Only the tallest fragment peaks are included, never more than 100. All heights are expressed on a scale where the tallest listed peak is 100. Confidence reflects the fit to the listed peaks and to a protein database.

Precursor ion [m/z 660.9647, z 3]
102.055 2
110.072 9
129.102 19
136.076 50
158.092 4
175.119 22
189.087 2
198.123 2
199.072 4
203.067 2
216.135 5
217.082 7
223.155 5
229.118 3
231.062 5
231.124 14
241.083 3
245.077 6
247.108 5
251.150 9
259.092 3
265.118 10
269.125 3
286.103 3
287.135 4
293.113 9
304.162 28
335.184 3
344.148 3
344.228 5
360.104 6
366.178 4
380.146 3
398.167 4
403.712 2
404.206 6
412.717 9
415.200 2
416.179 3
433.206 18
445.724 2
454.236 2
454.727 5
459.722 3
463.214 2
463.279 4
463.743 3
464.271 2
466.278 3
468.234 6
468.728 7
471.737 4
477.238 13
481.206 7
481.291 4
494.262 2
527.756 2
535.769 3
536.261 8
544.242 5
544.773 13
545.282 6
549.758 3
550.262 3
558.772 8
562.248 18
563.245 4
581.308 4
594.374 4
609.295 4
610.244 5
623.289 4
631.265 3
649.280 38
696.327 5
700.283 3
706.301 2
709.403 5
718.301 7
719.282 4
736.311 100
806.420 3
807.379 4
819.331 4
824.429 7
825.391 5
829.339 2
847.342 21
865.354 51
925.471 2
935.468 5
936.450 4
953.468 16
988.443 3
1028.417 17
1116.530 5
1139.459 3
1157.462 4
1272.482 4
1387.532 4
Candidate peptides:
  KSKHLDDEYESSEEER, high
PTMs: none
Error: +0.7 ppm
Matched intensity: 81%
Cleavages seen: 14 of 15
Measured neutral mass: 1979.872 Da
Order not fixed by the main ion series: K1-S2
Assigned peaks: 102.055 (immonium E) | 110.072 (immonium H) | 136.076 (immonium Y) | 158.092 (y1-17) | 175.119 (y1) | 189.087 (internal-ES-28) | 198.123 (b2-18) | 199.072 (internal-ES-18) | 203.067 (internal-DD-28) | 216.135 (b2) | 217.082 (internal-ES) | 223.155 (internal-HL-28) | 229.118 (internal-LD) | 231.062 (internal-DD) | 241.083 (internal-EE-18) | 245.077 (internal-DE) | 251.150 (internal-HL) | 259.092 (internal-EE) | 265.118 (internal-EY-28) | 287.135 (y2-17) | 293.113 (internal-EY) | 304.162 (y2) | 344.148 (internal-LDD) | 344.228 (b3) | 360.104 (internal-DDE) | 366.178 (internal-HLD) | 380.146 (internal-YES) | 403.712 (b7-18^2) | 404.206 (b7-17^2) | 412.717 (b7^2) | 415.200 (y3-18) | 416.179 (y3-17) | 433.206 (y3) | 463.279 (b4-18) | 466.278 (internal-SKHL) | 468.234 (b8-18^2) | 468.728 (b8-17^2) | 477.238 (b8^2) | 481.206 (internal-HLDD) | 481.291 (b4) | 544.242 (y4-18) | 549.758 (b9-18^2) | 550.262 (b9-17^2) | 558.772 (b9^2) | 562.248 (y4) | 594.374 (b5) | 623.289 (b10^2) | 631.265 (y5-18) | 649.280 (y5) | 709.403 (b6) | 718.301 (y6-18) | 719.282 (y6-17) | 736.311 (y6) | 806.420 (b7-18) | 819.331 (y13^2) | 824.429 (b7) | 847.342 (y7-18) | 865.354 (y7) | 925.471 (a8) | 935.468 (b8-18) | 936.450 (b8-17) | 953.468 (b8) | 1028.417 (y8) | 1116.530 (b9) | 1139.459 (y9-18) | 1157.462 (y9) | 1272.482 (y10) | 1387.532 (y11)

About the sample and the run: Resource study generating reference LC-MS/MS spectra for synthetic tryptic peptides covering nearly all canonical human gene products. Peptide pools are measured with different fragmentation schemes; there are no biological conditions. Recorded for this sample: run type: standard. Which fragmentation method? HCD. Source: synthetic peptides.